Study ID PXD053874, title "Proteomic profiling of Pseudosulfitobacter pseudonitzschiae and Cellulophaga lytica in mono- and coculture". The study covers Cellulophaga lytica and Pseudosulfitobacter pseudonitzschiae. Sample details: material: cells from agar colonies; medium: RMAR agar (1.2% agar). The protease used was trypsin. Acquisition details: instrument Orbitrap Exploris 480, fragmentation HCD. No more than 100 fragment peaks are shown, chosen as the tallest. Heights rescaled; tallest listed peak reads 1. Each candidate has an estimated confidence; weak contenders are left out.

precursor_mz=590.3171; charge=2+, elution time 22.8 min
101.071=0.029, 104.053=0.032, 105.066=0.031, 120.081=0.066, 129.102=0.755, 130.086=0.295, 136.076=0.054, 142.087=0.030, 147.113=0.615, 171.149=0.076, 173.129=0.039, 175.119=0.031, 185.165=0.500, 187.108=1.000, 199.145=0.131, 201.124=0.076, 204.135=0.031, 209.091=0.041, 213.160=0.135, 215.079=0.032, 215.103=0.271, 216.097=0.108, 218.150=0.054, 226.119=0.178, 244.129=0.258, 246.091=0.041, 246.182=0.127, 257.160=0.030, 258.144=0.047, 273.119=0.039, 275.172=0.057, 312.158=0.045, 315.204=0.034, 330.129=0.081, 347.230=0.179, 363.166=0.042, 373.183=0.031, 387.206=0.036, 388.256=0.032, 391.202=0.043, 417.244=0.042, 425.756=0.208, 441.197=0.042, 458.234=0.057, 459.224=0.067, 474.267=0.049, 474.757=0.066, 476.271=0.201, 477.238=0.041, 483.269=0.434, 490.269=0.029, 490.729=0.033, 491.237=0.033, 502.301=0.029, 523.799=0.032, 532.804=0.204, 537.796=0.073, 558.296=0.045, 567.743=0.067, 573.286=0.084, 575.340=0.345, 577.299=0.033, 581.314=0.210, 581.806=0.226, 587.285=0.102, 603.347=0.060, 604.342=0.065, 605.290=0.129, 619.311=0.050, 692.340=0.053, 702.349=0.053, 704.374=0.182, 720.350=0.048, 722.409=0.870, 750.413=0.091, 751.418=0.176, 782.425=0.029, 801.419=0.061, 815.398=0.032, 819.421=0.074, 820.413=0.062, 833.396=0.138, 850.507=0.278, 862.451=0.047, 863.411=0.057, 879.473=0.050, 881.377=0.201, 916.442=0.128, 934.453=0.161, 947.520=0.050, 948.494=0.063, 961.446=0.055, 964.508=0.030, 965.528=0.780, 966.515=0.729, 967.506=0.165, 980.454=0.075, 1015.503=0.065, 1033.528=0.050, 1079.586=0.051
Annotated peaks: 120.081 is imm(F); 129.102 is y(1)-H2O; 130.086 is y(1)-NH3; 147.113 is y(1); 173.129 is internal TV-CO; 187.108 is a(2); 201.124 is internal TV; 215.103 is b(2); 244.129 is internal DK; 246.182 is y(2); 330.129 is b(3); 347.230 is y(3); 417.244 is y(7)-NH3²⁺; 425.756 is y(7)²⁺; 441.197 is b(4)-NH3; 474.267 is y(8)-H2O²⁺; 474.757 is y(8)-NH3²⁺; 476.271 is y(4); 477.238 is internal FVET; 483.269 is y(8)²⁺; 490.269 is internal VDKF; 523.799 is y(9)-H2O²⁺; 532.804 is y(9)²⁺; 575.340 is y(5); 577.299 is a(5); 581.314 is parent-H2O²⁺; 581.806 is parent-NH3²⁺; 587.285 is b(5)-H2O; 605.290 is b(5); 722.409 is y(6); 815.398 is b(7)-H2O; 833.396 is b(7); 850.507 is y(7); 916.442 is b(8)-H2O; 934.453 is b(8); 947.520 is y(8)-H2O; 965.528 is y(8); 1015.503 is b(9)-H2O; 1033.528 is b(9)
Candidate peptides:
1. DVDKFVETVK (prob. 99%)
Modifications: none
Monoisotopic mass: 1178.6183 Da
Precursor error: +1.1 ppm
Share of listed intensity explained: 64%
Bonds covered: 9 of 9
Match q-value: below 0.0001
Measured neutral mass: 1178.620 Da